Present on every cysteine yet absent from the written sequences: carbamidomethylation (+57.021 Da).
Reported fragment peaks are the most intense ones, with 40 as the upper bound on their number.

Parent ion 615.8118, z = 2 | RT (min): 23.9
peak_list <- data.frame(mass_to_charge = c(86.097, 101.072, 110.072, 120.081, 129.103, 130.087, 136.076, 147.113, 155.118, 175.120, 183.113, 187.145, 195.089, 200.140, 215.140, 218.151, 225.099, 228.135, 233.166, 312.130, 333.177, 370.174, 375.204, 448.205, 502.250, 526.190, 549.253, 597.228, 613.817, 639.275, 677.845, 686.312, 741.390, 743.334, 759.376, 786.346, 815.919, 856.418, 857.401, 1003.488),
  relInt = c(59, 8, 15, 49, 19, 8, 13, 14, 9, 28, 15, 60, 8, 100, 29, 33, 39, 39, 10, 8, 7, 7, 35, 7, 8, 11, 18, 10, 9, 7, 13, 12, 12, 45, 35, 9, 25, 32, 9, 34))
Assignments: 86.097 Imm-L/I | 110.072 Imm-H | 120.081 Imm-F | 129.103 y1-H2O | 130.087 y1-NH3 | 147.113 y1 | 195.089 internal GH | 200.140 a2 | 218.151 y2 | 228.135 b2 | 333.177 y3 | 375.204 b3 | 448.205 y4 | 502.250 y9++ | 549.253 y5 | 686.312 y6 | 743.334 y7 | 856.418 y8 | 1003.488 y9
Interpretation: NLFLGHTDDAK [near certain, 99%]
PTMs: none
Molecular formula: C54H83N15O18
Calculated mass: 1229.6041 Da
Bonds covered: 9 of 10
Order not fixed by the main ion series: N1-L2

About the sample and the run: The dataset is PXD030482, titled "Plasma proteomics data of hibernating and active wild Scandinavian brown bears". The sample was obtained from Ursus arctos arctos. Conditions of this sample: material: blood plasma (EDTA); extract: 50K MWCO filter permeate. Digestion: trypsin. Spectra from Q Exactive HF, fragmentation method HCD.